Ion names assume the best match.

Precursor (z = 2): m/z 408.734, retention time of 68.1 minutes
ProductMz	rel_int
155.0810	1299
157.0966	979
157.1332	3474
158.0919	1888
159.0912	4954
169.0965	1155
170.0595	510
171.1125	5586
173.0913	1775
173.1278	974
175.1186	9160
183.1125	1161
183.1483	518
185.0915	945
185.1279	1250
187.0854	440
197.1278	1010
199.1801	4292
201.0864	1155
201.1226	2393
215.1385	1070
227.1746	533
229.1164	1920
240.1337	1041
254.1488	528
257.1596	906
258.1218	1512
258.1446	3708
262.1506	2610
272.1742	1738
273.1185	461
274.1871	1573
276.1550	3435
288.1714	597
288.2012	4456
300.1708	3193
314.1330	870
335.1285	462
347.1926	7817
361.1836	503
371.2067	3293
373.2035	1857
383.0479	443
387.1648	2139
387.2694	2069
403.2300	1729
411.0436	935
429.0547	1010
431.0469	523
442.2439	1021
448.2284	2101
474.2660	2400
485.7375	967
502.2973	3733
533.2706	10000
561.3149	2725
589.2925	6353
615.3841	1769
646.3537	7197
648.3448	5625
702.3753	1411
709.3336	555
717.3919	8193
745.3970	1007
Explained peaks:
  159.0912 immonium W
  171.1125 b2
  258.1446 y2-H2O
  276.1550 y2
  347.1926 y3
  371.2067 internal AIW
  387.1648 internal WAE
  442.2439 internal AIWA
  533.2706 y4
  646.3537 y5
  717.3919 y6
Proposed peptide: VAIWAEK
Estimated probability: 99%
Modifications: none | Elemental formula: C39H61N9O10 | Bond coverage: 5 of 6 | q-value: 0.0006

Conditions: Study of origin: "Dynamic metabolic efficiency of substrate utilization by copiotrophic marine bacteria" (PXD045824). Species in the dataset: Alteromonas macleodii and Ruegeria pomeroyi DSS-3. The enzyme used for digestion was trypsin. The mass spectrometer used for acquisition was Orbitrap Fusion.